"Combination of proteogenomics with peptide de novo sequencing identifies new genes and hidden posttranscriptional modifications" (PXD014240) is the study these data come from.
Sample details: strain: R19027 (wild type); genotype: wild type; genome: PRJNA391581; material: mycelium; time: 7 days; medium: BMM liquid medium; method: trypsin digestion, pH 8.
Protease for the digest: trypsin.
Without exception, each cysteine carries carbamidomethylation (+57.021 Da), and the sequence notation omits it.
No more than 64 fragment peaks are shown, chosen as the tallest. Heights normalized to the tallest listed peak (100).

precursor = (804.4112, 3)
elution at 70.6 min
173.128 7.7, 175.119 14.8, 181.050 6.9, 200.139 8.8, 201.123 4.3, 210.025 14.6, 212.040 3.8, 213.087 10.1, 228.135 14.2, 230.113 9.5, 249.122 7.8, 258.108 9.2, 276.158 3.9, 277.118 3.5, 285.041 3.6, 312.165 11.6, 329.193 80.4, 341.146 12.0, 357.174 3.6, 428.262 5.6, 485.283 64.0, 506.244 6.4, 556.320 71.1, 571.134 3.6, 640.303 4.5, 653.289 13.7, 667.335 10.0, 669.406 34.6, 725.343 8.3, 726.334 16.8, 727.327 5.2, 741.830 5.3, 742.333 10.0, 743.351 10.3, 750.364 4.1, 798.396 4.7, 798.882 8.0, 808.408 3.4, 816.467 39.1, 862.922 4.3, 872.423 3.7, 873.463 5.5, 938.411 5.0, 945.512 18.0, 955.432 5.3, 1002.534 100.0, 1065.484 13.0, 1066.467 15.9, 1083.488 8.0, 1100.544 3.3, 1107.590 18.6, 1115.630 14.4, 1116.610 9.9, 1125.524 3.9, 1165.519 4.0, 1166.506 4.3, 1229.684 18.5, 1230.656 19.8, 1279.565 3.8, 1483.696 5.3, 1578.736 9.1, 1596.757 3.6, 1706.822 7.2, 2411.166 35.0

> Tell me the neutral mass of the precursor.
Subtract 1.00728 from the m/z and multiply the result by 3: 2410.212 Da.

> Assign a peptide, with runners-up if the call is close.
  QEVKEEPDQVNLGEFLAGVPGR - 99%

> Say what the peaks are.
  175.12 y1
  200.14 int. QV-CO
  213.09 int. PD
  228.14 int. QV
  230.11 a2
  249.12 int. EF-CO
  258.11 b2
  277.12 int. EF
  312.17 y3-NH3
  329.19 y3
  341.15 int. PDQ
  357.17 b3
  428.26 y4
  485.28 y5
  556.32 y6
  640.30 b11-NH3++
  669.41 y7
  725.34 b6-H2O
  726.33 b6-NH3
  743.35 b6
  798.40 b14++
  816.47 y8
  862.92 b15-H2O++
  938.41 b8-NH3
  945.51 y9
  955.43 b8
  1002.53 y10
  1065.48 b9-H2O
  1066.47 b9-NH3
  1083.49 b9
  1115.63 y11
  1165.52 b10-NH3
  1229.68 y12
  1279.57 b11-NH3
  1578.74 b14-NH3